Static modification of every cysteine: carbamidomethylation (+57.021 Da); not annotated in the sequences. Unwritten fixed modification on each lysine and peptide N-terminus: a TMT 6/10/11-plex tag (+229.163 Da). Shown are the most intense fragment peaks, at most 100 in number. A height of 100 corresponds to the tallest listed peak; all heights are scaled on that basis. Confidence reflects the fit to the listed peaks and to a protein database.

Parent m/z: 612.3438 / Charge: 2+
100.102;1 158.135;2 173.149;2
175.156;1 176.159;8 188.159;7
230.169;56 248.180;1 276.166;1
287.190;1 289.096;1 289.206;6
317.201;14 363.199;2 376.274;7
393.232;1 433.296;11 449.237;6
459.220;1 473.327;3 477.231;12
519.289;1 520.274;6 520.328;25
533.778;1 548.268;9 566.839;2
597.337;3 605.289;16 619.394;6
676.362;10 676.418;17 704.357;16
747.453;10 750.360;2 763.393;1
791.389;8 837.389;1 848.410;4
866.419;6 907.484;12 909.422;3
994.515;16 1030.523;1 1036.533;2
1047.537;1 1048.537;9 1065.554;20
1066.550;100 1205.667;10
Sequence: SCAGVSGK, 99%
PTMs: only the fixed ones | Intensity explained: 55% | Cleavages seen: 7 of 7 | From protein: ER lumen protein-retaining receptor (NEMVEDRAFT_v1g236409, A7RJJ4) | Organism: Nematostella vectensis | Order taken from the database: none
Peak assignments: {"intact tag": 230.169, "int. CAG": 289.096, "a1": 289.206, "b1": 317.201, "y1": 376.274, "y2": 433.296, "a2": 449.237, "b2-H2O": 459.220, "b2": 477.231, "a3": 520.274, "y3": 520.328, "b3": 548.268, "b4": 605.289, "y4": 619.394, "a5": 676.362, "y5": 676.418, "b5": 704.357, "y6": 747.453, "a6": 763.393, "b6": 791.389, "b7": 848.410, "y7": 907.484}

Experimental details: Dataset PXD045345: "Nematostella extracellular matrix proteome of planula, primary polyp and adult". The biological source of the sample is Nematostella vectensis. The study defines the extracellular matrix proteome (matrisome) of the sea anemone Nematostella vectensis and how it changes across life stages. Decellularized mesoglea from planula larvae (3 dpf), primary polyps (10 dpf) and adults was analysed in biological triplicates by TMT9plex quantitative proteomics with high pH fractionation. Conditions of this sample: material: decellularized mesoglea (extracellular matrix). Proteolysis was carried out with trypsin. Data acquired on Q Exactive.